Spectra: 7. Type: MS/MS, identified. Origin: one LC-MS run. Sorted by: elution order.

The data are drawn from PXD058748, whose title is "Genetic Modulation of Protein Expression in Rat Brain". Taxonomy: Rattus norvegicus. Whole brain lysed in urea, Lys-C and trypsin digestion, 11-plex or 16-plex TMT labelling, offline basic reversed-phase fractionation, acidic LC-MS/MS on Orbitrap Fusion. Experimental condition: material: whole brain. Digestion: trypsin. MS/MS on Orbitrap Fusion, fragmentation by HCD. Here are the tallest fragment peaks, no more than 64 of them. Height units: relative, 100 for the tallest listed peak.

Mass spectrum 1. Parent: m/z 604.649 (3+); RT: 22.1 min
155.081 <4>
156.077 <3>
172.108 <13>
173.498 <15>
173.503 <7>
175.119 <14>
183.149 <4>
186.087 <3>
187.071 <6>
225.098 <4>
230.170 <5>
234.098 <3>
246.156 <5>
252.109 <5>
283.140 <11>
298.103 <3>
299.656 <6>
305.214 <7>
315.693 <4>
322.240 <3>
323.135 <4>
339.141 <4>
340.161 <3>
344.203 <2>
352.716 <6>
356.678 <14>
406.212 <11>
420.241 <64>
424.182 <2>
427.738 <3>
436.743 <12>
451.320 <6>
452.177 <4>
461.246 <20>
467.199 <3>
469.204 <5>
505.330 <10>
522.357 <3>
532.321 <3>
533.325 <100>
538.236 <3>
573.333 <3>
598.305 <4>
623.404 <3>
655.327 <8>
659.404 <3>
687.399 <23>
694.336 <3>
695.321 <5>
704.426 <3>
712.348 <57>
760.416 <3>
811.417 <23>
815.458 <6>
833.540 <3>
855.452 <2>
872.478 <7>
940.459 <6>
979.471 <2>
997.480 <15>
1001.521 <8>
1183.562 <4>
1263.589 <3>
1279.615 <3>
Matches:
1. (+304.21)-DLPGQGEVGGHSQAR (0.99)
Modifications: a TMTpro tag on the N-terminus
Intensity explained: 78%
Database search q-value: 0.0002
Order not fixed by the main ion series: P3-G4, S12-Q13
Matched peaks: y1 (175.12), y2 (246.16), y4 (461.25), y5 (598.31), y5²⁺ (299.66), y6 (655.33), y7 (712.35), y7²⁺ (356.68), y8 (811.42), y8²⁺ (406.21), y9 (940.46), y10 (997.48), y13 (1279.62), b1 (420.24), b2 (533.33), b4 (687.40), b5 (815.46), b6 (872.48), b7 (1001.52), y7-H2O (694.34), y7-NH3 (695.32), y10-H2O (979.47), b6-NH3 (855.45), a2 (505.33), a4 (659.40), int PG (155.08), int GQ (186.09), int GE (187.07), int HS (225.10), int GGH (252.11), int PGQ (283.14), int GGHS (339.14), int PGQG (340.16), int PGQGE (469.20), whole tag (305.21)

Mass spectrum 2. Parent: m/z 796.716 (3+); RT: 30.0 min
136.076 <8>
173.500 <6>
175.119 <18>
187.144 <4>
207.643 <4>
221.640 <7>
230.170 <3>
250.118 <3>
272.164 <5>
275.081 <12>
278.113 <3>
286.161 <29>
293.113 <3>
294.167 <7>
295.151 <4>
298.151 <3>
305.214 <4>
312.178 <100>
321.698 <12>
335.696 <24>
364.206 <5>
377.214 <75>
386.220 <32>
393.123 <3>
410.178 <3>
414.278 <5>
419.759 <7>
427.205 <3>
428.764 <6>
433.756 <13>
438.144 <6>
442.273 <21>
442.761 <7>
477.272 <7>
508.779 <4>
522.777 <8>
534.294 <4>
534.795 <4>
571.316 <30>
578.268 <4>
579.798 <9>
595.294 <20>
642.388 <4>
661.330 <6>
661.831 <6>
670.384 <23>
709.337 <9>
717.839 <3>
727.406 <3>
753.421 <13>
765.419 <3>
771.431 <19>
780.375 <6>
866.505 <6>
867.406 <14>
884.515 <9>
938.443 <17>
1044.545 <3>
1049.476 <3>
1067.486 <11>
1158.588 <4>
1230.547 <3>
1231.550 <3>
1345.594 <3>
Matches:
1. (+304.21)-HEVTIC(+57.02)NYEASANPADHR (0.99)
Modifications: a TMTpro tag on the N-terminus and carbamidomethylation on C6
Intensity explained: 88%
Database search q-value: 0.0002
Order not fixed by the main ion series: P14-A15
Matched peaks: y1 (175.12), y2 (312.18), y3 (427.21), y5 (595.29), y5²⁺ (298.15), y6 (709.34), y7 (780.38), y8 (867.41), y9 (938.44), y10 (1067.49), y11 (1230.55), b1 (442.27), b1²⁺ (221.64), b2 (571.32), b2²⁺ (286.16), b3 (670.38), b3²⁺ (335.70), b4 (771.43), b4²⁺ (386.22), b5 (884.52), b5²⁺ (442.76), b6 (1044.55), b6²⁺ (522.78), b7 (1158.59), b7²⁺ (579.80), b8²⁺ (661.33), y2-H2O (294.17), y2-NH3 (295.15), y3-NH3 (410.18), y5-NH3 (578.27), y10-H2O (1049.48), b4-H2O (753.42), b4-H2O²⁺ (377.21), b5-H2O (866.51), b5-H2O²⁺ (433.76), a1 (414.28), a3 (642.39), int NY-CO (250.12), int C(+57.02)N (275.08), int NY (278.11), int YE (293.11), int C(+57.02)NY (438.14), imm. Y (136.08), whole tag (305.21), b8²⁺ isotope (661.83), y11 isotope (1231.55)

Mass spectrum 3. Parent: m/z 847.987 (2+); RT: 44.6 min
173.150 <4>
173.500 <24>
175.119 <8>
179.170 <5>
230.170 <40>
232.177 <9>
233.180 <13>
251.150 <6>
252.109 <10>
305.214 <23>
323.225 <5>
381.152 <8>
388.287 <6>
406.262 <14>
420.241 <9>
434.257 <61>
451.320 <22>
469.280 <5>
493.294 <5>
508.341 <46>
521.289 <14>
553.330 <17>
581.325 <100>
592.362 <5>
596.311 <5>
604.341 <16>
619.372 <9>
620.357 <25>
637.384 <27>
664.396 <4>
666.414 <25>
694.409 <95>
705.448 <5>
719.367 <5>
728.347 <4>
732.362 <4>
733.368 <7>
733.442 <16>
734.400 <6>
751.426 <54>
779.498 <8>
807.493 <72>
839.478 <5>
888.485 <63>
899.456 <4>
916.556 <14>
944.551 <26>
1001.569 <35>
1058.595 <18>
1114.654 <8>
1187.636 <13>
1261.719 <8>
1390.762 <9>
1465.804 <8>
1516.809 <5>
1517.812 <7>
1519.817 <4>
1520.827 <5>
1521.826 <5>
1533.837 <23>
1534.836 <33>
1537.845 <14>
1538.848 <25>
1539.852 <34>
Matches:
1. (+304.21)-EFILHNEGK(+304.21) (0.99)
Modifications: a TMTpro tag on the N-terminus and a TMTpro tag on K9
Intensity explained: 69%
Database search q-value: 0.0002
Order not fixed by the main ion series: none
Matched peaks: y1 (451.32), y2 (508.34), y3 (637.38), y4 (751.43), y5 (888.49), y6 (1001.57), y7 (1114.65), y8 (1261.72), b1 (434.26), b2 (581.33), b3 (694.41), b4 (807.49), b5 (944.55), b6 (1058.60), b7 (1187.64), y3-H2O (619.37), y3-NH3 (620.36), y4-NH3 (734.40), b6-NH3²⁺ (521.29), a1 (406.26), a2 (553.33), a3 (666.41), a4 (779.50), a5 (916.56), precursor-NH3²⁺ (839.48), int LH (251.15), int HN (252.11), int HNE (381.15), whole tag (305.21)

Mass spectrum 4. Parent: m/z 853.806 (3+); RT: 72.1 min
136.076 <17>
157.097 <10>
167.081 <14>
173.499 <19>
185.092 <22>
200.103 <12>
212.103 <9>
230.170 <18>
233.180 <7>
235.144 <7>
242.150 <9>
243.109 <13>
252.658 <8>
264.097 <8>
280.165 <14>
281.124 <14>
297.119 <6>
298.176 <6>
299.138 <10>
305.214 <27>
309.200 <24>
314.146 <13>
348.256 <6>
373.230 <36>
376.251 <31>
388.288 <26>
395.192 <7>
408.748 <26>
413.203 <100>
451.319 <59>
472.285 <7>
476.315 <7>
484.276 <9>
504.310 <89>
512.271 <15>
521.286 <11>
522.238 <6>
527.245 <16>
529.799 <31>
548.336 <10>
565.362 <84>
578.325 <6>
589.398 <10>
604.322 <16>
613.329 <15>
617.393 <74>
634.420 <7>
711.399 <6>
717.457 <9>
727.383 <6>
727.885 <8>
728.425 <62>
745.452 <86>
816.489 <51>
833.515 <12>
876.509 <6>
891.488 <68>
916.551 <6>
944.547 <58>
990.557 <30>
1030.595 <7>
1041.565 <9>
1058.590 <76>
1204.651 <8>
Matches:
1. (+304.21)-AQIQAQNPSIDVVYYNK(+304.21) (0.99)
Modifications: a TMTpro tag on the N-terminus and a TMTpro tag on K17
Intensity explained: 75%
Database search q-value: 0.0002
Order not fixed by the main ion series: P8-I10, D11-V12
Matched peaks: y1 (451.32), y2 (565.36), y3 (728.43), y4 (891.49), y5 (990.56), y7 (1204.65), b1 (376.25), b2 (504.31), b3 (617.39), b4 (745.45), b5 (816.49), b6 (944.55), b7 (1058.59), y2-NH3 (548.34), y3-NH3 (711.40), b7-NH3 (1041.57), a1 (348.26), a2 (476.32), a3 (589.40), a4 (717.46), a6 (916.55), a7 (1030.60), int PS-CO (157.10), int PS-H2O (167.08), int PS (185.09), int QA (200.10), int NP (212.10), int QI (242.15), int QN (243.11), int PSI-H2O (280.17), int PSI (298.18), int AQN (314.15), int PSID (413.20), int PSIDV (512.27), imm. Y (136.08), whole tag (305.21)

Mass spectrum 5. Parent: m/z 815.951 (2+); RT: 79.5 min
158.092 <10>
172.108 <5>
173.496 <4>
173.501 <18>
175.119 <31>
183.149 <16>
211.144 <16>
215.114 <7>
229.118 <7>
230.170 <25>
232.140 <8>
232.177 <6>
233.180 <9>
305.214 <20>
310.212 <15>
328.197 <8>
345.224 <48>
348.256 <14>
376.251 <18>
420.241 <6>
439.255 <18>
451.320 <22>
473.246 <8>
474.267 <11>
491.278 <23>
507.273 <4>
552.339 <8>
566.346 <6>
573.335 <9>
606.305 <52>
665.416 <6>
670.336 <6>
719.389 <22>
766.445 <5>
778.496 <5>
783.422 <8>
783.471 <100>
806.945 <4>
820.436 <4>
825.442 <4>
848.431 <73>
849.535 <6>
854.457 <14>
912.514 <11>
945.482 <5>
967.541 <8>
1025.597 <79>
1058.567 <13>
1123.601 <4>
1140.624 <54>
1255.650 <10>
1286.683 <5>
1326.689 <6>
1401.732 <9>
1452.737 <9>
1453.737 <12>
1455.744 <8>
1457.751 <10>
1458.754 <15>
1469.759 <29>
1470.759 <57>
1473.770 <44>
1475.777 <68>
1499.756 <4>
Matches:
1. (+304.21)-ADDLEPIVELGR (0.99)
Modifications: a TMTpro tag on the N-terminus
Intensity explained: 62%
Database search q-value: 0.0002
Order not fixed by the main ion series: none
Matched peaks: y1 (175.12), y2 (232.14), y3 (345.22), y4 (474.27), y5 (573.34), y7 (783.47), y8 (912.51), y9 (1025.60), y10 (1140.62), y11 (1255.65), b1 (376.25), b2 (491.28), b3 (606.31), b4 (719.39), b5 (848.43), b6 (945.48), b7 (1058.57), b9 (1286.68), y1-NH3 (158.09), y2-NH3 (215.11), y3-NH3 (328.20), y7-NH3 (766.45), y10-NH3 (1123.60), a1 (348.26), a5 (820.44), precursor-H2O²⁺ (806.95), int PI-CO (183.15), int PI (211.14), int DL (229.12), int PIV (310.21), int EPIV (439.26), int PIVEL (552.34), whole tag (305.21)
Further peaks fit a co-eluting peptide: (+304.21)-DSYLALVDK(+304.21) (2+), giving y1 (451.32), b2 (507.27), y2 (566.35), y3 (665.42), b3 (670.34), y4 (778.50), b4 (783.42), y5 (849.54), b5 (854.46), b6 (967.54)

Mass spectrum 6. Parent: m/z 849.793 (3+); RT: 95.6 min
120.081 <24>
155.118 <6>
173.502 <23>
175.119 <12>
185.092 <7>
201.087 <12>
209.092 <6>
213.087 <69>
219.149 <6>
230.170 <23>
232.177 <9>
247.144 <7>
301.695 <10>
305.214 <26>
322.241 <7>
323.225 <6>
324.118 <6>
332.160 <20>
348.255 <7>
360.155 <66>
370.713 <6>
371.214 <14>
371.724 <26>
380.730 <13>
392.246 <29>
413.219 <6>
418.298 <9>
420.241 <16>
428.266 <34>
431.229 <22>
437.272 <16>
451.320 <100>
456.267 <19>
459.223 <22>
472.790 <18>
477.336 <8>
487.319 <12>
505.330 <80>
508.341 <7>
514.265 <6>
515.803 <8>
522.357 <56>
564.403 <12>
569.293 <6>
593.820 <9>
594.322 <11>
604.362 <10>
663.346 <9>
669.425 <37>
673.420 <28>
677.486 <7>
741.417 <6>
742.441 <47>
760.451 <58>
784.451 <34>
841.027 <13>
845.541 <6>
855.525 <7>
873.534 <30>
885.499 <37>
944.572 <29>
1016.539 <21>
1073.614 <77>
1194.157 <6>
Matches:
1. (+304.21)-SLPASLAEPDFVMTDFAK(+304.21) (0.99)
Modifications: a TMTpro tag on the N-terminus and a TMTpro tag on K18
Intensity explained: 68%
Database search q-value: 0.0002
Order not fixed by the main ion series: P3-A4, P9-V12
Matched peaks: y1 (451.32), y2 (522.36), y3 (669.43), y4 (784.45), y5 (885.50), y6 (1016.54), b1 (392.25), b2 (505.33), b4 (673.42), b5 (760.45), b6 (873.53), b7 (944.57), b8 (1073.61), b2-H2O (487.32), b5-H2O (742.44), b6-H2O (855.53), a2 (477.34), a6 (845.54), int PD-CO (185.09), int AE (201.09), int PD (213.09), int FV-CO (219.15), int FV (247.14), int PDF (360.16), int PDFV (459.22), int PASLAE (569.29), imm. F (120.08), whole tag (305.21)

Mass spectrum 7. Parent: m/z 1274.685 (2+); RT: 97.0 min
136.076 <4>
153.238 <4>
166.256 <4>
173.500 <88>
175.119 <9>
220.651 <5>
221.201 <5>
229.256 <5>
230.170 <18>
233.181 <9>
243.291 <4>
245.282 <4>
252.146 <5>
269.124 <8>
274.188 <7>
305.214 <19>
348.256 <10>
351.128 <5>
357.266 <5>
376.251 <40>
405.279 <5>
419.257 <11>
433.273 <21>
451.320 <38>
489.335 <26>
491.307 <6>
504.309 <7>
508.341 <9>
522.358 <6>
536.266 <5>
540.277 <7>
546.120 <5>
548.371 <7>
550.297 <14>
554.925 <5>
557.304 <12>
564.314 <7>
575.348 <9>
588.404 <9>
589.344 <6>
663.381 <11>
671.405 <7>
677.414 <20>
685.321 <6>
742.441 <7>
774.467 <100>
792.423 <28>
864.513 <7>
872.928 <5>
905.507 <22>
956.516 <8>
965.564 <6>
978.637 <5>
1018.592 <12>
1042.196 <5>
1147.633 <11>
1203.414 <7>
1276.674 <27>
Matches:
1. (+304.21)-NMLELLEEMPNGVPPEK(+304.21) (0.99)
Modifications: a TMTpro tag on the N-terminus and a TMTpro tag on K17
Intensity explained: 42%
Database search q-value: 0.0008
Order not fixed by the main ion series: M9-V13, P15-E16
Matched peaks: y1 (451.32), y3 (677.41), y4 (774.47), b1 (419.26), b2 (550.30), b3 (663.38), b4 (792.42), b5 (905.51), b6 (1018.59), b7 (1147.63), b8 (1276.67), int PNG (269.12), whole tag (305.21)